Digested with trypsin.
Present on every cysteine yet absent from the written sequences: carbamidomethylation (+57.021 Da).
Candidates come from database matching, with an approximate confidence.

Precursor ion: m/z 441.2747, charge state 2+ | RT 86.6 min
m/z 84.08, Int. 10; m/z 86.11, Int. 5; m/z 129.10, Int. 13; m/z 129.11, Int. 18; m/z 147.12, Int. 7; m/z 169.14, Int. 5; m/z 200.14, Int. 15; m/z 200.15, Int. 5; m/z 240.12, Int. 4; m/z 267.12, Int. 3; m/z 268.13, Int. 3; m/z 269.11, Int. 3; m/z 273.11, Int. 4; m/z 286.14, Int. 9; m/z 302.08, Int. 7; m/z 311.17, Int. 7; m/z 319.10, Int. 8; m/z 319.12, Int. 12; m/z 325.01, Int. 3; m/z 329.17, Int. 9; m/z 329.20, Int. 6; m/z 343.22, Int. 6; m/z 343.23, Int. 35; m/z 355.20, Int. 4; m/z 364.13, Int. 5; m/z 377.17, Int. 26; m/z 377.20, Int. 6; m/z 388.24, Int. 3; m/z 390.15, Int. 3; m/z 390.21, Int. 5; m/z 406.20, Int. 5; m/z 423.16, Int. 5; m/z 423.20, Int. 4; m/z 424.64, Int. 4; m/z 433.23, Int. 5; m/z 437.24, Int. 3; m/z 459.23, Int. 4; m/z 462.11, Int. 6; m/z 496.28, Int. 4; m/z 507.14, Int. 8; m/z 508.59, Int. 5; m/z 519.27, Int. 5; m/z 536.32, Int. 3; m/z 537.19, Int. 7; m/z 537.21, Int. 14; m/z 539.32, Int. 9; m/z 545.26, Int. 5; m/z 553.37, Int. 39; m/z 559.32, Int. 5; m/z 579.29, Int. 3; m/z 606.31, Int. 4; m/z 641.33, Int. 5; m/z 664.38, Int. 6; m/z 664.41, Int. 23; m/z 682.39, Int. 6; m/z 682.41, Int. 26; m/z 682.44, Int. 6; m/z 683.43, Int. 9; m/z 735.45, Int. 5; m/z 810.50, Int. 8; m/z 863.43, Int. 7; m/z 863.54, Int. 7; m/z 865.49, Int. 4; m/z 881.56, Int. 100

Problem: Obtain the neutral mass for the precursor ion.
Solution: The expression (m/z − 1.00728) × 2 evaluates to 880.535 Da.

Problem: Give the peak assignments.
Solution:
147.12: y1
343.23: y3
553.37: y5
682.41: y6
810.50: y7
200.14: b2
539.32: b5
735.45: b7
664.41: y6-18
437.24: int(EPIP)

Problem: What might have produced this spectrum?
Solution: AKEPIPVK
Reliability: fairly high, 95%
Lower-ranked matches: none in contention

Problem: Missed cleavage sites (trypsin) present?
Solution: 1 in total, after K2.

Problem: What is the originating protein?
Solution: RNA polymerase sigma factor RpoD (rpoD, P55993, Helicobacter pylori), residues 49 to 56.

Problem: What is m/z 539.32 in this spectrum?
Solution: Peak at m/z 539.32, assigned b5: the first 5 residues (AKEPI), charge 1+.